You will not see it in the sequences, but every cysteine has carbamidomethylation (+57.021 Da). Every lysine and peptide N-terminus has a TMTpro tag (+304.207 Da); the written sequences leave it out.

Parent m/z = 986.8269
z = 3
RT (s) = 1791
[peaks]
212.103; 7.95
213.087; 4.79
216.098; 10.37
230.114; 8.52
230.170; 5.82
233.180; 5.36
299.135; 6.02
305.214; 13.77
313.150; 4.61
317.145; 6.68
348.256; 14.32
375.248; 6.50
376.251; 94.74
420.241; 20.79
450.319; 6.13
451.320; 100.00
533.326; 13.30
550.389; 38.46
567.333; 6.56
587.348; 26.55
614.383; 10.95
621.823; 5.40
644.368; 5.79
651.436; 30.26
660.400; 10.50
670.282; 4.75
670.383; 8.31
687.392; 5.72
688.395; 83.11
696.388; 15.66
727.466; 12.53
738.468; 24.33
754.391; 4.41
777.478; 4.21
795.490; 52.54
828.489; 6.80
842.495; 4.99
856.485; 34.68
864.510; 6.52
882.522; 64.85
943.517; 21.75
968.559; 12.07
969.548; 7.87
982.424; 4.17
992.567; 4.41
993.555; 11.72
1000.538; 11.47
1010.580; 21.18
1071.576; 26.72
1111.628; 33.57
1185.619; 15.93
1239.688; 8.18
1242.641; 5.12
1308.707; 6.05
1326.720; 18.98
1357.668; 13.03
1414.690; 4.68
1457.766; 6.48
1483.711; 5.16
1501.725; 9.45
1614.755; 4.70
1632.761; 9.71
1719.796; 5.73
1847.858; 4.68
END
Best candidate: APNTPASGANGDGSMSQTQSGSTVK (confidence 0.99)
Chemical formula: C108[13C]14H202N32[15N]4O46S; Calculated mass: 2957.4646 Da; Precursor mass error: -1.9 ppm; Bonds covered: 22 of 24; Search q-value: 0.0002; Measured neutral mass: 2957.459 Da; Residues the ladder does not order: P2-N3, P5-A6
Identified fragments:
  212.103 int. PN
  216.098 int. NT
  230.114 int. QT
  299.135 int. SQT-18
  305.214 cleaved tag
  313.150 int. PNT
  317.145 int. SQT
  348.256 a1
  376.251 b1
  451.320 y1
  550.389 y2
  587.348 b3
  651.436 y3
  660.400 a4
  670.383 b4-18
  688.395 b4
  738.468 y4
  777.478 y5-18
  795.490 y5
  828.489 a6
  856.485 b6
  864.510 y6-18
  882.522 y6
  943.517 b7
  992.567 y7-18
  993.555 y7-17
  1000.538 b8
  1010.580 y7
  1071.576 b9
  1111.628 y8
  1185.619 b10
  1239.688 y9
  1242.641 b11
  1308.707 y10-18
  1326.720 y10
  1357.668 b12
  1414.690 b13
  1457.766 y11
  1483.711 b14-18
  1501.725 b14
  1614.755 b15-18
  1632.761 b15
  1719.796 b16
  1847.858 b17

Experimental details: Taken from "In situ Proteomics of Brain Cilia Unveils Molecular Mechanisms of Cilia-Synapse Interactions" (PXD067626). The biological material was derived from Mus musculus. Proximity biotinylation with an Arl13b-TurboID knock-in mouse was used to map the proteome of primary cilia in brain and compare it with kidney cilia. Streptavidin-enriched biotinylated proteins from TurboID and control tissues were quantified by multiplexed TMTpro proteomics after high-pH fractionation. Experimental condition: extract: streptavidin-enriched biotinylated proteins; fraction: fraction 5. The digest was prepared with trypsin. Fragmentation | HCD.